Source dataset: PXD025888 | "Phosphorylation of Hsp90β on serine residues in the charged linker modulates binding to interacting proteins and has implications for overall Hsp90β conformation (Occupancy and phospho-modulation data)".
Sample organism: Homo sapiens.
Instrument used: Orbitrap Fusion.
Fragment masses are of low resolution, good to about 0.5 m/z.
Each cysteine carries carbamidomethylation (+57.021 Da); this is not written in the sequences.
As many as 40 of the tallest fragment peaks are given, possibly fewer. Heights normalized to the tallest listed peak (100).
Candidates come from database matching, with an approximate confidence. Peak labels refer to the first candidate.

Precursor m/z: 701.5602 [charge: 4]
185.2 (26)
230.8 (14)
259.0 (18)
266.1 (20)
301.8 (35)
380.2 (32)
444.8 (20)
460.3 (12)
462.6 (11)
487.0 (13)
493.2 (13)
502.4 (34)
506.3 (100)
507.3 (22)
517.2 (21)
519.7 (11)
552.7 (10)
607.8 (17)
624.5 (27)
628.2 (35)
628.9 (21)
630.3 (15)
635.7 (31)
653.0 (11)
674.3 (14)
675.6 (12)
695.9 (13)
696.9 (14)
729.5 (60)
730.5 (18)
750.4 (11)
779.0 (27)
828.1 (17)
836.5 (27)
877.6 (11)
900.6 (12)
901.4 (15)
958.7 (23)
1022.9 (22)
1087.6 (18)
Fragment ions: 185.2 is y1 +R[Label:13C(6)15N(4)]; 506.3 is y4 +PSH; 628.2 is y10^2; 729.5 is y12^2 +SD; 779.0 is y13^2 +V; 519.7 is y13^3; 836.5 is y14^2 +D; 958.7 is y16^2 +DE; 1022.9 is y17^2 +E; 1087.6 is y18^2 +E; 266.1 is b2 +HQ; 460.3 is b4 +GH; 230.8 is b4^2; 517.2 is b5 +G; 630.3 is b6 +I; 380.2 is b7^2 +E; 444.8 is b8^2 +E; 502.4 is b9^2 +D; 624.5 is b11^2 +ED; 674.3 is b12^2 +V; 507.3 is y4+i
Suggested sequence: HQGHGIEEDEDVSDGHHHR[Label:13C(6)15N(4)]DPSHR[Label:13C(6)15N(4)] 99%
Mods: a heavy SILAC label on R19 and a heavy SILAC label on R24; Elemental formula: C100[13C]12H163N35[15N]8O42; Monoisotopic mass: 2802.2106 Da; Error: +0.4 ppm; Share of listed intensity explained: 66%; Protein match: Sarcoplasmic reticulum histidine-rich calcium-binding protein (HRC, P23327); Location: 273-296; Stretches of unproven order: H1-Q2, G3-H4, S13-D14, G15-D20, P21-H23